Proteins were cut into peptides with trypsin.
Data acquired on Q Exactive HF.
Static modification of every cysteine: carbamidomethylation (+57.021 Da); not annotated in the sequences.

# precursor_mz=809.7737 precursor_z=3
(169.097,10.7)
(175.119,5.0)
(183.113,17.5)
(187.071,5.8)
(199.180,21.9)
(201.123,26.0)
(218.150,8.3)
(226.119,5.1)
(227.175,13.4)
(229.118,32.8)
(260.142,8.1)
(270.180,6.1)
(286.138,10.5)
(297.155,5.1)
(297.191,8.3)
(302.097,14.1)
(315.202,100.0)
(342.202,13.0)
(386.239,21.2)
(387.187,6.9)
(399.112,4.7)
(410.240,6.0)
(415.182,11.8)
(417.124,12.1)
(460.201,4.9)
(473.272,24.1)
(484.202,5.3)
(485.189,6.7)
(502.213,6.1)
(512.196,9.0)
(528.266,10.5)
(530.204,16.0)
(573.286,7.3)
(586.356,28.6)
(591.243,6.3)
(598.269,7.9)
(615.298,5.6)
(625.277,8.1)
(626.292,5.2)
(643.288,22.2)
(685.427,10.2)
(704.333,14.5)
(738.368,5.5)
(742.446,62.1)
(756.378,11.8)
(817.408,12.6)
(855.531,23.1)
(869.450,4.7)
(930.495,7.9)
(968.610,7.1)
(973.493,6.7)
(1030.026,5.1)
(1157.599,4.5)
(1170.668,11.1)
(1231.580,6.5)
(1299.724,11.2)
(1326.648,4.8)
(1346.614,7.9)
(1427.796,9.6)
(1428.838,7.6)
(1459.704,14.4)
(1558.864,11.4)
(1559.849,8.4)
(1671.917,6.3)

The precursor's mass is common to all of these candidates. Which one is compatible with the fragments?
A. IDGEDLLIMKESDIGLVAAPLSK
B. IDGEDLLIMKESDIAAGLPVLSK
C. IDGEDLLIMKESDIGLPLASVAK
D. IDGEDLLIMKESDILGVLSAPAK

D, that is, IDGEDLLIMKESDILGVLSAPAK. Matched b and y ions by option: 18 for A, 16 for B, 18 for C and 23 for D.

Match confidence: confident
Marked peaks:
mz,ion
169.097,internal AP
187.071,internal GE
199.180,internal LL-CO
201.123,a2
218.150,y2
227.175,internal LL
229.118,b2
260.142,internal MK
270.180,internal LGV
286.138,b3
297.191,y3-H2O
302.097,internal DGE
315.202,y3
342.202,internal DLL
386.239,y4
387.187,a4
415.182,b4
417.124,internal DGED
460.201,internal KESD
473.272,y5
502.213,a5
512.196,b5-H2O
530.204,b5
586.356,y6
615.298,a6
625.277,b6-H2O
643.288,b6
685.427,y7
738.368,b7-H2O
742.446,y8
756.378,b7
855.531,y9
869.450,b8
968.610,y10
1157.599,y22++
1170.668,y12
1299.724,y13
1326.648,b12-H2O
1427.796,y14
1459.704,b13
1558.864,y15
1671.917,y16